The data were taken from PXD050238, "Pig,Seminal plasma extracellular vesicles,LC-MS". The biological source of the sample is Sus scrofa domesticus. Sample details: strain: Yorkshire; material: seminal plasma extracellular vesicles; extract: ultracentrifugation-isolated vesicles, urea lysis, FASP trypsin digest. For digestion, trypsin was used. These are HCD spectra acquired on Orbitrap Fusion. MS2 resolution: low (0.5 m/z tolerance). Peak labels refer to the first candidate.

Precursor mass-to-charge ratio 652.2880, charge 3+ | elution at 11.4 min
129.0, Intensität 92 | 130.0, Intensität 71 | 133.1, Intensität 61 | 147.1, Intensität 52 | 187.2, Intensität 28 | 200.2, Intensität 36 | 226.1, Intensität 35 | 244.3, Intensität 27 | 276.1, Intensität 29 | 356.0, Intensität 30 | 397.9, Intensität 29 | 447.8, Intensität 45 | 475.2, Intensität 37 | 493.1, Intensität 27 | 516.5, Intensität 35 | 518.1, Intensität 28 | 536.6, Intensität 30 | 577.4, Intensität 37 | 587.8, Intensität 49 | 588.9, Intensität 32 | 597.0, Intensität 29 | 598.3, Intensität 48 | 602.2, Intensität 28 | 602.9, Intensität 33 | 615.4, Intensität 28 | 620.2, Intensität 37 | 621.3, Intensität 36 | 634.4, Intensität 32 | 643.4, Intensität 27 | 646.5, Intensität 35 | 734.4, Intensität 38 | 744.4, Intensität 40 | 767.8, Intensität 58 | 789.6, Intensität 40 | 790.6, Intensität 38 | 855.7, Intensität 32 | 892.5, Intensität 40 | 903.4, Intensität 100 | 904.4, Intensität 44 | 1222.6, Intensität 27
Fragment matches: 147.1 (y(1) +K), 493.1 (y(4) +DC[Carbamidomethyl]A), 621.3 (y(5) +K), 734.4 (y(6) +L), 892.5 (y(8) +GT), 903.4 (b(7)), 789.6 (b(13)²⁺), 129.0 (y(1)-H2O), 602.2 (b(10)-H2O²⁺), 200.2 (a(2) or y(2)-H2O), 646.5 (p-H2O³⁺), 904.4 (b(7) M+1)
Candidate sequences:
- NLREDC[Carbamidomethyl]DC[Carbamidomethyl]GTLKDC[Carbamidomethyl]AK | 0.90
Mods: carbamidomethylation on C6, carbamidomethylation on C8 and carbamidomethylation on C14 | Calculated mass: 1953.8343 Da | Intensity explained: 36% | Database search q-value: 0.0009 | Residues the ladder does not order: N1-D7, G9-T10, C14-A15